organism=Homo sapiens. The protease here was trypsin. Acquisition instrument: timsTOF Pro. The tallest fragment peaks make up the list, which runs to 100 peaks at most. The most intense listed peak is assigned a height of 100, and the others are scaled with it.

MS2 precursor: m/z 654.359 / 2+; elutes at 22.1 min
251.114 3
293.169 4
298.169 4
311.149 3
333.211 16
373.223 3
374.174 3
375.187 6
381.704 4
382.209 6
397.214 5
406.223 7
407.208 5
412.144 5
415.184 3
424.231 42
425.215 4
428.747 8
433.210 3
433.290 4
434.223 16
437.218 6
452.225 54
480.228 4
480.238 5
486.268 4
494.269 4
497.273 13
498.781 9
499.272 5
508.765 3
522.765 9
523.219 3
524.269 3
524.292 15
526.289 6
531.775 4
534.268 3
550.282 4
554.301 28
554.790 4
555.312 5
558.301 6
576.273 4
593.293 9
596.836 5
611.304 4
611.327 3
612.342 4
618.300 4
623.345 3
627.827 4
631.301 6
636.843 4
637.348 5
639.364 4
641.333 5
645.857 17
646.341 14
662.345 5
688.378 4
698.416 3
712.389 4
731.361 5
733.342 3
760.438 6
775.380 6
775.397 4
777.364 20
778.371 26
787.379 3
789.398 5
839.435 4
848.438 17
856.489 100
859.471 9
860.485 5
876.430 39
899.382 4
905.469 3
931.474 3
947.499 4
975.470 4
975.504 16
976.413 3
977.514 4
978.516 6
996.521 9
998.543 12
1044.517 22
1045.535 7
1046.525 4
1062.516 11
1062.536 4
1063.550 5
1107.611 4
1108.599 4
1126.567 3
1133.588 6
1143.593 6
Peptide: SLGGHPNNVVSVK (prob. 99%)
Elemental formula: C56H94N18O18
Matched intensity: 49%
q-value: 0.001
Source protein: Kinesin-like protein KIF21A (KIF21A, Q7Z4S6)
Protein positions: 1382-1394
Neutral mass: 1306.703 Da
Termini: one end was not made by the enzyme
Fragment assignments: 333.211 = y3 +SVK | 856.489 = y8 | 428.747 = y8++ | 497.273 = y9++ +H | 1107.611 = y11 +GG | 554.301 = y11++ | 452.225 = b5 | 777.364 = b8 +PNN | 876.430 = b9 +V | 975.504 = b10 +V | 1062.536 = b11 +S | 531.775 = b11++ | 434.223 = b5-H2O | 1044.517 = b11-H2O | 522.765 = b11-H2O++ | 1143.593 = b12-H2O | 424.231 = a5 | 848.438 = a9 | 425.215 = int PNNV